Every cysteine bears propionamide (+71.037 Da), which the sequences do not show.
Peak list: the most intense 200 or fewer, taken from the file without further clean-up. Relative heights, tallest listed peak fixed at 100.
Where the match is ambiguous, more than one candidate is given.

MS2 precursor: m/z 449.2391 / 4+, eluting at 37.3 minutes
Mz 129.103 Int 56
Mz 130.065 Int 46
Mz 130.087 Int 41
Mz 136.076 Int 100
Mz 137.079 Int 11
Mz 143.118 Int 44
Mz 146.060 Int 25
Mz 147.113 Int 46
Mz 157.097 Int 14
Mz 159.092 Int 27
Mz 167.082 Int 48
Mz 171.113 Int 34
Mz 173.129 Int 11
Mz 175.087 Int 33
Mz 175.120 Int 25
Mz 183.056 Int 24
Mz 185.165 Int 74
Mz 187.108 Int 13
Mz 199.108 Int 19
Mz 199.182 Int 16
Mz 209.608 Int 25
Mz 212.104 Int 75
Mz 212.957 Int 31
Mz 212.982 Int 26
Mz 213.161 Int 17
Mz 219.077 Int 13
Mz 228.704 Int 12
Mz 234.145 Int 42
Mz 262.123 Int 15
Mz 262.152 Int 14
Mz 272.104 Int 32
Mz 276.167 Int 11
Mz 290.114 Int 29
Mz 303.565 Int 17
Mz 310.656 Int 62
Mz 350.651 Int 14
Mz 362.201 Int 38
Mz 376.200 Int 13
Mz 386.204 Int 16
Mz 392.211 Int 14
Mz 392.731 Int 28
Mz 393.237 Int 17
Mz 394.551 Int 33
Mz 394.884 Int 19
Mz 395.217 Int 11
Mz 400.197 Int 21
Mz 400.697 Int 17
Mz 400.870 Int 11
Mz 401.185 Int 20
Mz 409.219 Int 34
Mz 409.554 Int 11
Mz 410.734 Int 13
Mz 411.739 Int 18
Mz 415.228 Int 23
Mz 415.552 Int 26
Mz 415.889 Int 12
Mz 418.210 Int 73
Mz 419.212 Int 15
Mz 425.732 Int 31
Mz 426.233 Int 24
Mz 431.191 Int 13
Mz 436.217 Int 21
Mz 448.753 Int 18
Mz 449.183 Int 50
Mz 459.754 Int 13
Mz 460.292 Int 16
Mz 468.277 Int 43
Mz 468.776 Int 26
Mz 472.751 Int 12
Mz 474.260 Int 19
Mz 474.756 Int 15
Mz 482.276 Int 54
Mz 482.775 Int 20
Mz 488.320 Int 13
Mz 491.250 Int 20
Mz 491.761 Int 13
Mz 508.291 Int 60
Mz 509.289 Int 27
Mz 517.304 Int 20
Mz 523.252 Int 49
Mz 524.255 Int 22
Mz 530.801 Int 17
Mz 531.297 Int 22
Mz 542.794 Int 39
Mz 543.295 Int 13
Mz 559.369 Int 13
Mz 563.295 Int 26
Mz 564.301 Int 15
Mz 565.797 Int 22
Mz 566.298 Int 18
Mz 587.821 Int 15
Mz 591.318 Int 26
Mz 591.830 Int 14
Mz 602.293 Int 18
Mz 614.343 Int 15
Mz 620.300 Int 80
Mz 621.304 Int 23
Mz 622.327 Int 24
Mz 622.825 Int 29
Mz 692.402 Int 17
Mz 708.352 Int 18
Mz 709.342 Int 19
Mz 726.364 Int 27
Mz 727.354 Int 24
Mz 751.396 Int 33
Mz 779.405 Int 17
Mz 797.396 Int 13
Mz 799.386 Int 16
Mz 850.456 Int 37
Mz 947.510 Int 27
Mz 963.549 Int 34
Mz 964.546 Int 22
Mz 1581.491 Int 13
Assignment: VIHKDWALPNPSW[Oxidation]SK (confidence 90%)
Modified residues: oxidation on W13 | Formula: C84H124N22O22 | Calculated mass: 1792.9261 Da | Matched intensity: 33% | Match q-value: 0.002 | Protein match: Acyl-coenzyme A thioesterase THEM4 (THEM4, A1A4L1) | Residues: 41-55 | Protein's organism: Bos taurus | Measured neutral mass: 1792.927 Da | Residues the ladder does not order: V1-I2, H3-A7
Peak labels: {"147.113": "y1+", "234.145": "y2+", "436.217": "y3+", "523.252": "y4+", "620.300": "y5+", "310.656": "y5++", "472.751": "y8++", "213.161": "b2+", "850.456": "b7+", "425.732": "b7++", "963.549": "b8+", "482.276": "b8++", "530.801": "b9++", "587.821": "b10++", "392.211": "b10+++", "129.103": "y1-H2O+", "130.087": "y1-NH3+", "418.210": "y3-H2O+", "209.608": "y3-H2O++", "602.293": "y5-H2O+", "185.165": "a2+", "159.092": "imm. W", "419.212": "y3-H2O+ 13C", "426.233": "b7++ 13C", "482.775": "b8++ 13C", "524.255": "y4+ 13C", "531.297": "b9++ 13C", "621.304": "y5+ 13C", "964.546": "b8+ 13C"}

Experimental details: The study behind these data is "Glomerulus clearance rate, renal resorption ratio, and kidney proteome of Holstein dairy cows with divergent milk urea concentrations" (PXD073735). Organism: Bos taurus. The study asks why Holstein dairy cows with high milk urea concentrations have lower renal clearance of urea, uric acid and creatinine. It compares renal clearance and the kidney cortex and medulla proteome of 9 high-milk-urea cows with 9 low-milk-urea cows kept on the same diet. Experimental condition: strain: German Holstein; material: kidney cortex and medulla; medium: total mixed ration, 15% crude protein. Proteolysis was carried out with trypsin. Recorded on Q Exactive HF.